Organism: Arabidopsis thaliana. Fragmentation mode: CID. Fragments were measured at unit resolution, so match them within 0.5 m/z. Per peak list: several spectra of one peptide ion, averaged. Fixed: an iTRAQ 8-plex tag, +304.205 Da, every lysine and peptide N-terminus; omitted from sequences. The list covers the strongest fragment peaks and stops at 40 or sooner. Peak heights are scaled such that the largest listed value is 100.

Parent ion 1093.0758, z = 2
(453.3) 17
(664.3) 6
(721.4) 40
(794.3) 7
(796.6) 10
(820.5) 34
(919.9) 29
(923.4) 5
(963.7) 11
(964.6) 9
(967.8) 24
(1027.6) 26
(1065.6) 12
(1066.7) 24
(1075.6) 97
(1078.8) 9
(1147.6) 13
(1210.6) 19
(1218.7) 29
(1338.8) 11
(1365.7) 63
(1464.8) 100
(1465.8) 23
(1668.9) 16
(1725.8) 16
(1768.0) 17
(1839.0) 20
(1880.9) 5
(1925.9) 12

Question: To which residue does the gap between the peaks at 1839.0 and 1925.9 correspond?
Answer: The gap is 86.9, which matches serine (S), residue mass 87.0.

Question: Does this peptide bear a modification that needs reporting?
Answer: No, none to report.

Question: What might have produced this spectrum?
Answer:
- LVDTNGAGDAFVGGFLSQL [high]

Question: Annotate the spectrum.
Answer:
664.3 → y6
721.4 → y7
820.5 → y8
967.8 → y9
1147.6 → b9
1210.6 → y12
1218.7 → b10
1338.8 → y14
1365.7 → b11
1464.8 → b12
1465.8 → b12 isotope
1668.9 → y17
1725.8 → b15
1768.0 → y18
1839.0 → b16
1925.9 → b17

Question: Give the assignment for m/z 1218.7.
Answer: m/z 1218.7 corresponds to b10, i.e. the first 10 residues (LVDTNGAGDA), charge 1+.

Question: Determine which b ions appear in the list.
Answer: b9, b10, b11, b12, b15, b16 and b17.